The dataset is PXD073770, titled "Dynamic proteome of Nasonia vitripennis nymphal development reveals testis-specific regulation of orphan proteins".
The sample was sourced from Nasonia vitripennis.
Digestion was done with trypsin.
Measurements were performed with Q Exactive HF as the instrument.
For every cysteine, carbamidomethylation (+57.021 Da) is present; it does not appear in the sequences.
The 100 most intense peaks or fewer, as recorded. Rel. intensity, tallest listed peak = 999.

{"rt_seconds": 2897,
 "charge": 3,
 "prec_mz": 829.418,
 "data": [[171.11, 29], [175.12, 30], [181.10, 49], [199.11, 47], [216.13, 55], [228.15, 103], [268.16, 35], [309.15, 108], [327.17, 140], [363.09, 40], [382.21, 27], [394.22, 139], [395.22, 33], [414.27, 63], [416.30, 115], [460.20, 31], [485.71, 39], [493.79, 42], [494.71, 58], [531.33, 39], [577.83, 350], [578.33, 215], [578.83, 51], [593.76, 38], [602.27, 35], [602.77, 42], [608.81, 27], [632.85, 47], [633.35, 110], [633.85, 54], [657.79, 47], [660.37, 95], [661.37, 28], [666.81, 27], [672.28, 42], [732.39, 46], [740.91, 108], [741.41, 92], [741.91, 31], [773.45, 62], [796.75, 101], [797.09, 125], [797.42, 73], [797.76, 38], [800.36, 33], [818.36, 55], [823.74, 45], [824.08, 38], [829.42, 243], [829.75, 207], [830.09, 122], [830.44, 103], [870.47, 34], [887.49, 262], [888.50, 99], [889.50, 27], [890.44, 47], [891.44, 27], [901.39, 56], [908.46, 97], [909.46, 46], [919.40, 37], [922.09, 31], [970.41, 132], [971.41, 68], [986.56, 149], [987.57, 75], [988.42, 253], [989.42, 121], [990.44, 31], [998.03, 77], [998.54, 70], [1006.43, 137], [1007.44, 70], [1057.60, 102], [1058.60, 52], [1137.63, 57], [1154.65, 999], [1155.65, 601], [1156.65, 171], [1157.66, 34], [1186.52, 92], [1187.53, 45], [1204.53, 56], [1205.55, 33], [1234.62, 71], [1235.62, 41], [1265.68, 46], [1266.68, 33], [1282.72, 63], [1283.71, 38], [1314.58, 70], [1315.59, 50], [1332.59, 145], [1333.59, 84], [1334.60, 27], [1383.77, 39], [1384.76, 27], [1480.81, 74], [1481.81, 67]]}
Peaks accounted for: 171.11 int. AV, 175.12 y1, 181.10 int. PT-H2O, 199.11 int. PT, 228.15 b2, 268.16 int. PAV, 309.15 int. PTQ-H2O, 327.17 int. PTQ, 382.21 int. PAVN, 394.22 b4-H3PO4, 395.22 b4-H3PO4 isotope, 416.30 y3, 460.20 b8++, 493.79 y8++, 494.71 b9-H2O++, 531.33 y4, 577.83 y10++, 578.33 y10++ isotope, 578.83 y10++ 2nd isotope, 593.76 b11-H2O++, 602.77 b11++, 632.85 y11-H2O++, 633.35 y11-NH3++, 633.85 y11-NH3++ isotope, 657.79 b12-H2O++, 660.37 y5, 661.37 y5 isotope, 666.81 b12++, 672.28 b6-H2O, 732.39 y13-NH3++, 740.91 y13++, 741.41 y13++ isotope, 741.91 y13++ 2nd isotope, 773.45 y6, 796.75 precursor-H3PO4+++, 797.09 precursor-H3PO4+++ isotope, 797.42 precursor-H3PO4+++ 2nd isotope, 797.76 precursor-H3PO4+++ 3rd isotope, 818.36 b7, 823.74 precursor-NH3+++, 824.08 precursor-NH3+++ isotope, 829.42 precursor+++, 829.75 precursor+++ isotope, 830.09 precursor+++ 2nd isotope, 870.47 y7-NH3, 887.49 y7, 888.50 y7 isotope, 889.50 y7 2nd isotope, 901.39 b8-H2O, 908.46 b9-H3PO4, 909.46 b9-H3PO4 isotope, 919.40 b8, 986.56 y8, 987.57 y8 isotope, 988.42 b9-H2O, 989.42 b9-H2O isotope, 998.03 y18++, 998.54 y18++ isotope, 1006.43 b9, 1007.44 b9 isotope, 1057.60 y9, 1058.60 y9 isotope, 1137.63 y10-NH3, 1154.65 y10, 1155.65 y10 isotope, 1156.65 y10 2nd isotope, 1157.66 y10 3rd isotope, 1186.52 b11-H2O, 1187.53 b11-H2O isotope, 1204.53 b11, 1234.62 b12-H3PO4, 1235.62 b12-H3PO4 isotope, 1265.68 y11-NH3, 1266.68 y11-NH3 isotope, 1282.72 y11, 1314.58 b12-H2O, 1315.59 b12-H2O isotope, 1332.59 b12, 1333.59 b12 isotope, 1334.60 b12 2nd isotope, 1383.77 y12, 1384.76 y12 isotope, 1480.81 y13, 1481.81 y13 isotope
Best hit: RAPS[Phospho]PTQTSPTQPAVNIEDKLR (98%)
Calculated monoisotopic mass: 2485.2326 Da | Intensity explained: 91% | Order not fixed by the main ion series: R1-A2, P3-S4, P5-Q7, K20-L21